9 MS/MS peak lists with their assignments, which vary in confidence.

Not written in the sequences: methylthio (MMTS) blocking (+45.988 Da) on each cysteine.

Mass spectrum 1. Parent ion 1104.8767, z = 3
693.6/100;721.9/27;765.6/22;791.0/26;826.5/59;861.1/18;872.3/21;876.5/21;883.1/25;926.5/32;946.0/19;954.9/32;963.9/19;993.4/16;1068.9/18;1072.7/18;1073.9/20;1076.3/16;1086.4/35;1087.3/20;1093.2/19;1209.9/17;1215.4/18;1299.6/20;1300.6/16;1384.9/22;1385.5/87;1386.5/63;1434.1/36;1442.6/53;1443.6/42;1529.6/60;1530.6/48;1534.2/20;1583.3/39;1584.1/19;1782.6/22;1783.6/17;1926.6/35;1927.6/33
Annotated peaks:
m/z 693.6: y13^2
m/z 721.9: y14^2
m/z 765.6: y15^2
m/z 872.3: y17^2
m/z 876.5: y8
m/z 926.5: b19-H2O^2
m/z 954.9: b20-H2O^2
m/z 963.9: b20^2
m/z 1076.3: y10
m/z 1209.9: b25-NH3^2 or b25-H2O^2
m/z 1384.9: b28^2
m/z 1385.5: y13
m/z 1386.5: y13 isotope
m/z 1434.1: b29^2
m/z 1442.6: y14
m/z 1443.6: y14 isotope
m/z 1529.6: y15
m/z 1530.6: y15 isotope
m/z 1583.3: b32^2
m/z 1782.6: b18
m/z 1783.6: b18 isotope
m/z 1926.6: b20
m/z 1927.6: b20 isotope
Putative IDs:
1. APADIVAACHNSADSVTISGPPDSIANFVNALK as its M+1 isotope (90%)
Residues whose order the peaks leave open: A1-V16, T17-I18, P21-D23, S24-I25, A26-F28, N30-L32

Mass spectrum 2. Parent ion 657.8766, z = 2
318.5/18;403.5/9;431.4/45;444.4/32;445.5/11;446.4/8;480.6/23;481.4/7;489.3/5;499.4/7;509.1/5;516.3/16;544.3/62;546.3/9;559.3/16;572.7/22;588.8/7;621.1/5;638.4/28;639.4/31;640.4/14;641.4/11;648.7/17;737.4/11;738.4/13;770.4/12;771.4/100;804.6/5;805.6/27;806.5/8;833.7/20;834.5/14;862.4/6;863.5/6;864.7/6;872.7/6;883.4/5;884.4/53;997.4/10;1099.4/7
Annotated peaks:
m/z 431.4: b4
m/z 444.4: y4
m/z 445.5: y4 isotope
m/z 499.4: y9^2
m/z 516.3: a5
m/z 544.3: b5
m/z 559.3: y5
m/z 572.7: y10^2
m/z 638.4: y6-H2O
m/z 639.4: y6-NH3
m/z 640.4: y6-NH3 isotope
m/z 648.7: parent-H2O^2
m/z 738.4: b7-H2O
m/z 771.4: y7
m/z 884.4: y8
m/z 997.4: y9
Putative IDs:
1. GLFLIDPN[+0.9840]GVLR (95%)
Protein's organism: Bemisia tabaci
Residues whose order the peaks leave open: G1-L2, D6-P7, G9-R12

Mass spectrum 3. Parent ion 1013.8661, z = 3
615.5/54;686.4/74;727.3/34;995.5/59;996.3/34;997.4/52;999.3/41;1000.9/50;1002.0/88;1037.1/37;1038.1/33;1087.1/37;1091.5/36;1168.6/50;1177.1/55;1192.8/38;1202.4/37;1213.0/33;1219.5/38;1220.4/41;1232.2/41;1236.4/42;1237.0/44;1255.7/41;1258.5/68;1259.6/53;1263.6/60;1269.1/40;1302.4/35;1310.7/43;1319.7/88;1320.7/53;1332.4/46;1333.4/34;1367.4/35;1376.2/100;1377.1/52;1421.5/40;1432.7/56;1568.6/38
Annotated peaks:
m/z 615.5: y5
m/z 686.4: y6
m/z 1177.1: b20^2
m/z 1192.8: y20^2
m/z 1213.0: b21^2
m/z 1258.5: y11
m/z 1259.6: y11 isotope
m/z 1263.6: b22^2
m/z 1319.7: b23^2
m/z 1376.2: b24^2
m/z 1432.7: b25^2
m/z 1568.6: y13
Putative IDs:
1. QTAIIKPSQDFQIFYDEDNVATLIIR as its M+1 isotope (85%)
2. none of these (15%)
Protein's organism: Bemisia tabaci
Residues whose order the peaks leave open: Q1-K6, P7-I13, F14-Y15, D16-V20

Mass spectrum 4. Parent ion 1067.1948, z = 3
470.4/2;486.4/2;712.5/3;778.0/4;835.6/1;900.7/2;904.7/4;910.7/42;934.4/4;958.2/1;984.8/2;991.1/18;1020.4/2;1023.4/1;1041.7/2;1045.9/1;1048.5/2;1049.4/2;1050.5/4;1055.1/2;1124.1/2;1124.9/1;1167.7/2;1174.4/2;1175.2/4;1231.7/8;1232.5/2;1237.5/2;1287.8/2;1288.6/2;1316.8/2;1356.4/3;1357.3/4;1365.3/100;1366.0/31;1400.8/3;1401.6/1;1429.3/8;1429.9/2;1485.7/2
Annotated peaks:
m/z 910.7: y25^3
m/z 991.1: y28^3
m/z 1124.1: y20^2
m/z 1231.7: y22^2
m/z 1316.8: y24^2
m/z 1356.4: y25-H2O^2
m/z 1357.3: b25^2
m/z 1365.3: y25^2
m/z 1400.8: y26^2
m/z 1429.3: y27^2
m/z 1485.7: y28^2
Putative IDs:
1. EVLGAPGINTFGELMDMPNIQELKDGPNAK as its M+1 isotope (90%)
Protein's organism: Bemisia tabaci
Residues whose order the peaks leave open: E1-V2, G7-I8, N9-T10, F11-D25, G26-K30

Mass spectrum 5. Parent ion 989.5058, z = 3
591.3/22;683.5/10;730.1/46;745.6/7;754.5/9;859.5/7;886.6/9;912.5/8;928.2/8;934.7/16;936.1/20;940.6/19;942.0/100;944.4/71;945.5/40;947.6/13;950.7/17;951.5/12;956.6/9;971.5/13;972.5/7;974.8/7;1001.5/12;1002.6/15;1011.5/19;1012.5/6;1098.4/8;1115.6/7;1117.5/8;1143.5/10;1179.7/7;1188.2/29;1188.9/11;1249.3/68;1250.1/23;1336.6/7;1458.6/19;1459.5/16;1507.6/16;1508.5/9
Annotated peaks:
m/z 591.3: y5
m/z 730.1: y13^2
m/z 745.6: b15-H2O^2
m/z 754.5: b15^2
m/z 934.7: y17^2
m/z 942.0: y26^3
m/z 944.4: y8
m/z 945.5: y8 isotope
m/z 947.6: b19^2
m/z 1001.5: b10
m/z 1002.6: b20-H2O^2
m/z 1011.5: b20^2
m/z 1098.4: b11
m/z 1143.5: y10
m/z 1188.2: b23^2
m/z 1249.3: y23^2
m/z 1336.6: b26^2
m/z 1458.6: y13
m/z 1459.5: y13 isotope
m/z 1507.6: b15
m/z 1508.5: b15 isotope
Putative IDs:
1. AAPTQPAVHQPPPSQPAM[+15.9949]AQPQQPSLFK as its M+1 isotope (90%)
Protein's organism: Bemisia tabaci
Residues whose order the peaks leave open: P3-Q5, P6-Q10, P12-Q15, P16-M18, P21-Q23, P24-L26, F27-K28

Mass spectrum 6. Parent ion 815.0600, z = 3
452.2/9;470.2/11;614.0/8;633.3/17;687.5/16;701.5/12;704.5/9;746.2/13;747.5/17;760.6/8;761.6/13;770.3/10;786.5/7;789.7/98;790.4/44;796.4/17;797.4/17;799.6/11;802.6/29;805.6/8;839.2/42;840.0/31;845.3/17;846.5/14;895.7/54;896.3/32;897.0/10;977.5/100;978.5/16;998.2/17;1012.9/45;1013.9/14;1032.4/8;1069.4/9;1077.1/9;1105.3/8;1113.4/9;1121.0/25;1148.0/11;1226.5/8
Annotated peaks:
m/z 614.0: b12^2
m/z 687.5: b13^2
m/z 770.3: y6
m/z 786.5: y13^2
m/z 1032.4: b19^2
m/z 1069.4: y9
m/z 1113.4: b11
m/z 1226.5: b12
Putative IDs:
1. TLAQAGAEEELLFADIDFETMK as its M+1 isotope (85%)
2. none of these (15%)
Protein's organism: Bemisia tabaci
Residues whose order the peaks leave open: T1-E9, E10-L11, A14-I16, D17-E19, T20-K22

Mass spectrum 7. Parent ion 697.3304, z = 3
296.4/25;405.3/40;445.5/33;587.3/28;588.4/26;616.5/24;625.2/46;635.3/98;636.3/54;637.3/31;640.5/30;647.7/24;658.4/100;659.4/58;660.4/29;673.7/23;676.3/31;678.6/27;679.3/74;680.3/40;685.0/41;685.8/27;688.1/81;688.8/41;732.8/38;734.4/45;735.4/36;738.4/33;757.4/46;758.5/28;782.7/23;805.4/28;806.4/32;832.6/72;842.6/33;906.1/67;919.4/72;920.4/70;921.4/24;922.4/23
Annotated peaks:
m/z 625.2: y5
m/z 676.3: b12^2
m/z 732.8: b13^2
m/z 738.4: y6
m/z 832.6: y15^2
m/z 906.1: y16^2
Putative IDs:
1. DYFPAVDAIVFLIDACDR as its M+1 isotope (60%)
2. none of these (40%)

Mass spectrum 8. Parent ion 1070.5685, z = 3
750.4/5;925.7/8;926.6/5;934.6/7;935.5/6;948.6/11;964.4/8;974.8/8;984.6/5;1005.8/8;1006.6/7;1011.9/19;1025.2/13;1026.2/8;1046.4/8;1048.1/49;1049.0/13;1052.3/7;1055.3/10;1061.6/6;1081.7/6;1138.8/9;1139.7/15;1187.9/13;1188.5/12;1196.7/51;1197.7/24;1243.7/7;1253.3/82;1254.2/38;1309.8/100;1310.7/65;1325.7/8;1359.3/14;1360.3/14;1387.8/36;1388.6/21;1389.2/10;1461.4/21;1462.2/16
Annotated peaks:
m/z 974.8: y26^3
m/z 1025.2: y18^2
m/z 1046.4: b10 or y28^3
m/z 1081.7: y19^2
m/z 1187.9: y21-H2O^2
m/z 1196.7: y21^2
m/z 1253.3: y22^2
m/z 1309.8: y23^2
m/z 1359.3: y24^2
m/z 1387.8: y25^2
m/z 1461.4: y26^2
Putative IDs:
1. ASQFGVILDDISITHLTFGKEFTQAVELK as its M+2 isotope (80%)
2. ASQ[+0.9840]FGVILDDISITHLTFGKEFTQAVELK as its M+1 isotope (10%)
Protein's organism: Bemisia tabaci

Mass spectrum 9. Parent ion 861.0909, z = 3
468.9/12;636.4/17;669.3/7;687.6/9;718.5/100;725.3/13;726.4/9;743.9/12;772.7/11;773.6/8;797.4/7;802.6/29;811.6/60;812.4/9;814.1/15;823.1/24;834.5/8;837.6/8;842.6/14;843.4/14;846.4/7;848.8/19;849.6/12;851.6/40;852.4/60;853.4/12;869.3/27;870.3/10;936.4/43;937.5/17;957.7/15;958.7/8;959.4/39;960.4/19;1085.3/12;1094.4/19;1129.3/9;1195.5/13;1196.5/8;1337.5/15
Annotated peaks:
m/z 743.9: b13^2
m/z 772.7: b14^2
m/z 811.6: y14^2
m/z 823.1: b15^2
m/z 846.4: b7
m/z 936.4: y7
m/z 937.5: y7 isotope
m/z 959.4: b8
m/z 960.4: b8 isotope
m/z 1094.4: y9
m/z 1195.5: y10
m/z 1196.5: y10 isotope
Putative IDs:
1. SFKEPQEIPDDVTGTPIQEFFR as its M+1 isotope (90%)
Protein's organism: Bemisia tabaci
Residues whose order the peaks leave open: S1-E7, P9-V12, P16-R22

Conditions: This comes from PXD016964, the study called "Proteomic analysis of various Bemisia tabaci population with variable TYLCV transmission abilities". Organism(s): Bemisia tabaci. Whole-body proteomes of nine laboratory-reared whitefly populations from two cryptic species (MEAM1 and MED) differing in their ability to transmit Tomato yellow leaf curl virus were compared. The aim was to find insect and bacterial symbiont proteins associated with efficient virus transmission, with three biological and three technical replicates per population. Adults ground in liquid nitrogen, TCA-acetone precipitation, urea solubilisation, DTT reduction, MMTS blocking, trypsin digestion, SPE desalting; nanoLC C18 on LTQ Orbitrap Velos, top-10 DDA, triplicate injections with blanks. Recorded for this sample: material: whole adult insects; medium: cotton seedlings. Digestion was done with trypsin. Instrument: LTQ Orbitrap Velos. Fragments were measured at unit resolution, so match them within 0.5 m/z.